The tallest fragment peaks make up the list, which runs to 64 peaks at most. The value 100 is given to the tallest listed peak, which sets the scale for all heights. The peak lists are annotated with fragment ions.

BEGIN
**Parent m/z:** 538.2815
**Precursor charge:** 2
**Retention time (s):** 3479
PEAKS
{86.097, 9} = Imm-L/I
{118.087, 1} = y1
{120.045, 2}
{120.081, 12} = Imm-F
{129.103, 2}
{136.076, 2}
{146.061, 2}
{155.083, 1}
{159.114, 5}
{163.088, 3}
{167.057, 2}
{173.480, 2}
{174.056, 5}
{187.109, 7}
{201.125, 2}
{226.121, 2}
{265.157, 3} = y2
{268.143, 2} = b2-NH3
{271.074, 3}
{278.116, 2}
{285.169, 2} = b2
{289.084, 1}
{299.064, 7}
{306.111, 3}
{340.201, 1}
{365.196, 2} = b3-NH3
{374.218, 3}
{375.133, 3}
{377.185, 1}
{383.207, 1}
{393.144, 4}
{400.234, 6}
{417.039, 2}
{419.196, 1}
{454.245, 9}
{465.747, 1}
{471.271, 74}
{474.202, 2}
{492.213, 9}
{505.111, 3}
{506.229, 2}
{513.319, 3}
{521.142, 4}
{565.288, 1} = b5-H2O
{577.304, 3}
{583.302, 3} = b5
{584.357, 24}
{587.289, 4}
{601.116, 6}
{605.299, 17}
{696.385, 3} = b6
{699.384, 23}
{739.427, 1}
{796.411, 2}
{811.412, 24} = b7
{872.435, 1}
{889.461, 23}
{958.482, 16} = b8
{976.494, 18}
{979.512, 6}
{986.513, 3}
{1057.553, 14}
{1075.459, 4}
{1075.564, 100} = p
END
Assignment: RQPNSLDFV [95%]
Monoisotopic mass: 1074.5458 Da; Mass error: +2.5 ppm; Explained intensity: 35%; Bond coverage: 5 of 8; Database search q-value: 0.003; Protein's organism: Homo sapiens

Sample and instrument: The analysed material came from Homo sapiens. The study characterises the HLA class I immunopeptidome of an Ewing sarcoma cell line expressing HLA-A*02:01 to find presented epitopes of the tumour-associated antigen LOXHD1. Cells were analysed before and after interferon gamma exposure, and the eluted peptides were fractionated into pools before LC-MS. The sample: run type: fraction series; strain: SK-N-MC expressing HLA-A*02:01; material: cells; health: Ewing sarcoma; treatment: untreated; extract: HLA class I peptides (bb7.2 immunoprecipitation); fraction: 1. Was there a digestion step? No, the peptides were measured without protease treatment. For these measurements the instrument was Orbitrap Fusion.